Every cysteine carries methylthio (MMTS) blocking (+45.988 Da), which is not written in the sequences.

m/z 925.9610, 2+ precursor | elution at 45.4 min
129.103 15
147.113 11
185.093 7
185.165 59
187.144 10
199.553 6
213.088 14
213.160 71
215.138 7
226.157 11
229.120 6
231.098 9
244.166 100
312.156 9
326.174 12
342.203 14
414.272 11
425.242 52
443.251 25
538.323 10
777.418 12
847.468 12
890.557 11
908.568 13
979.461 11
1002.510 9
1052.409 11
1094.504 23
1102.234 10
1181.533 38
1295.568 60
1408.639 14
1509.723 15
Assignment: IVETINSDSDSEFGIPK
Confidence: 99%
Precursor mass error: +7.0 ppm
Explained intensity: 82%
Bond coverage: 10 of 16
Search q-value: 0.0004
Precursor neutral mass: 1849.907 Da
Residues whose order the peaks leave open: I1-V2, D8-D10, S11-F13, G14-I15
Assignments:
147.113 y1
244.166 y2
414.272 y4
777.418 y7
1094.504 y10
1181.533 y11
1295.568 y12
1509.723 y14
213.160 b2
342.203 b3
443.251 b4
129.103 y1-H2O
226.157 y2-H2O
425.242 b4-H2O
538.323 b5-H2O
185.165 a2
187.144 int. TI-CO
213.088 int. ET-H2O
215.138 int. TI
229.120 int. VE
231.098 int. ET

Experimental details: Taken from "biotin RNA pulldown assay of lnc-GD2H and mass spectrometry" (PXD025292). This sample is of Mus musculus origin. Sample conditions: strain: C2C12; material: myoblast cell protein extract; treatment: biotinylated lnc-GD2H RNA pulldown; extract: streptavidin RNA pulldown, excised gel band. The enzyme used for digestion was trypsin. Acquired on Q Exactive.